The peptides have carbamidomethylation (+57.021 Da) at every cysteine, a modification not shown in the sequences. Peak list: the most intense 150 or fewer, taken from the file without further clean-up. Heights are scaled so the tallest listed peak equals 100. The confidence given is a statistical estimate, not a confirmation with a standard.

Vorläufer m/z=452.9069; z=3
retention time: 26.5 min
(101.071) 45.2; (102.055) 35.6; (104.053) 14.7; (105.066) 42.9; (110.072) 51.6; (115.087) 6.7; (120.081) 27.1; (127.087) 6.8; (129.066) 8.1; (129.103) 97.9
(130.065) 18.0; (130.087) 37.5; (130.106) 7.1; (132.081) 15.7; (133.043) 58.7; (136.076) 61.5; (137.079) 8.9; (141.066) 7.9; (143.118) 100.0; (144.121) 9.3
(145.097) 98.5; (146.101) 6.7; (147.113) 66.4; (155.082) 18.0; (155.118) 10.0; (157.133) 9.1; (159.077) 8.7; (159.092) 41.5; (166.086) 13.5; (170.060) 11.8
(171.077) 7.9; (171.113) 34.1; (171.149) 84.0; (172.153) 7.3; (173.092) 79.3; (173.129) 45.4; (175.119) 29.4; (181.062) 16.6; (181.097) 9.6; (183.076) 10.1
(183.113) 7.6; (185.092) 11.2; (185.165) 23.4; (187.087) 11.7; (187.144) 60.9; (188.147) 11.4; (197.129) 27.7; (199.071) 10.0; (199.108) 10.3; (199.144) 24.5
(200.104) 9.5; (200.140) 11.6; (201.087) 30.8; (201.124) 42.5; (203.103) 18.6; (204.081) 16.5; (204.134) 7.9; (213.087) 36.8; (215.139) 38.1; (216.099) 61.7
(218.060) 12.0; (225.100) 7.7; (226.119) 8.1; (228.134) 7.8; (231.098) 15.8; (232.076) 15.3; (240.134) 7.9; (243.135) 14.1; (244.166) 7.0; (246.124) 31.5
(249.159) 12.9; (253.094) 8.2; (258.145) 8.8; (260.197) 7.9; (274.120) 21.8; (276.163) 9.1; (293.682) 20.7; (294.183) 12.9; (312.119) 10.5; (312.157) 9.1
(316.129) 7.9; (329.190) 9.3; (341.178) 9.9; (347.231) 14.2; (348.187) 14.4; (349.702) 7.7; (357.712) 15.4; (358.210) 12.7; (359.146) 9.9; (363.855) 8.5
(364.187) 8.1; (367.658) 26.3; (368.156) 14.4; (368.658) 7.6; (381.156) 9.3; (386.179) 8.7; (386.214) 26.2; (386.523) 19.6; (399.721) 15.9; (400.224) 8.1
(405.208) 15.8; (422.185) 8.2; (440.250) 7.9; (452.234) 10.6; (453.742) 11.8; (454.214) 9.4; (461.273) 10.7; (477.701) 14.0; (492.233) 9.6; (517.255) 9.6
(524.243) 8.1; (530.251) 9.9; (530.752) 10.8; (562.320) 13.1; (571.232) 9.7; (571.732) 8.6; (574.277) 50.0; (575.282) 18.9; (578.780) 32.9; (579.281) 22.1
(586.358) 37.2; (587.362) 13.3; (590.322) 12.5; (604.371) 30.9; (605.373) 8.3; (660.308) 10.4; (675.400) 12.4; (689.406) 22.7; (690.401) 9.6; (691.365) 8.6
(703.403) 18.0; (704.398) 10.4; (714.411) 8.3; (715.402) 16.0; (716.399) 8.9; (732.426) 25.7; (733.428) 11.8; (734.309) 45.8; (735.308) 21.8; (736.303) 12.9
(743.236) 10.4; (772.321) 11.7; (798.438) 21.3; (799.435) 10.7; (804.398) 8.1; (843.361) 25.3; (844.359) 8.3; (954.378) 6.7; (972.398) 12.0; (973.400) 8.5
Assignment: SQITEPDPDVKK (prob. 0.90)
Elemental formula: C58H97N15O22
Calculated mass: 1355.6933 Da
Mass error: +4.1 ppm
Cleavages seen: 4 of 11
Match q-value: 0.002
Protein: Protein IMPACT (Impact, O55091)
Protein positions: 117-128
Order taken from the database: S1-Q2, I3-E5, P6-D7, P8-K11
Peak labels: 147.113 = y1, 586.358 = y5, 293.682 = y5^2+, 798.438 = y7, 399.721 = y7^2+, 216.099 = b2, 129.103 = y1-H2O, 130.087 = y1-NH3, 199.071 = b2-NH3, 312.157 = b3-NH3, 101.071 = Imm-Q, 102.055 = Imm-E, 130.106 = y1-H2O iso1, 294.183 = y5^2+ iso1, 400.224 = y7^2+ iso1, 587.362 = y5 iso1, 799.435 = y7 iso1

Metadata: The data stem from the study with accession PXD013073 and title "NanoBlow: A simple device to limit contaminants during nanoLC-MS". Source species: Mus musculus. Recorded for this sample: material: brain tryptic digest; dose: 100 ng peptide injected. Proteolytic enzyme: trypsin. Recorded with HCD fragmentation (instrument: Q Exactive).